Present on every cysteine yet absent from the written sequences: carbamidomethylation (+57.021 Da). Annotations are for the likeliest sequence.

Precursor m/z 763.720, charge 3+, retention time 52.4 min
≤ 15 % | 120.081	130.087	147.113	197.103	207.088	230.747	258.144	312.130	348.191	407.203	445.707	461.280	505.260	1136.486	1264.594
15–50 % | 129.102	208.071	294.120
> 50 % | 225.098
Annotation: 120.08 is Imm-F; 129.10 is y(1)-H2O; 130.09 is y(1)-NH3; 147.11 is y(1); 197.10 is a(2); 207.09 is b(2)-H2O; 225.10 is b(2); 258.14 is y(2)-NH3; 294.12 is b(3)-H2O; 312.13 is b(3); 348.19 is int SIF; 407.20 is b(4)-H2O; 505.26 is y(4); 1136.49 is y(9)
Proposed peptide: SHSIFLINIKQENMETEQK (prob. 90%)
Modifications: none
Formula: C99H161N27O33S
Calculated mass: 2288.1471 Da
Bonds covered: 5 of 18
Organism: Homo sapiens
Neutral mass: 2288.138 Da
Order not shown by the fragments: S1-H2, I4-K10, Q11-E15, T16-Q18

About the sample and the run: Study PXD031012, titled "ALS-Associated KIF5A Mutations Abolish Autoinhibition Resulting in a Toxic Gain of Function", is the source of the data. The specimen is from Homo sapiens. The study asks how ALS-linked KIF5A mutations causing exon 27 skipping alter the motor protein's function and interactions. V5-tagged wild-type KIF5A or the ALS mutant lacking exon 27 was expressed in a neuroblastoma cell line, immunoprecipitated, and its interacting proteins were identified by LC-MS/MS. Recorded for this sample: strain: SK-N-AS; material: cell lysate; treatment: anti-V5 immunoprecipitation; time: 24 h after transfection; extract: V5 immunoprecipitate eluate; method: nanoLC C18, positive mode, DDA, Q Exactive. For digestion, trypsin was used.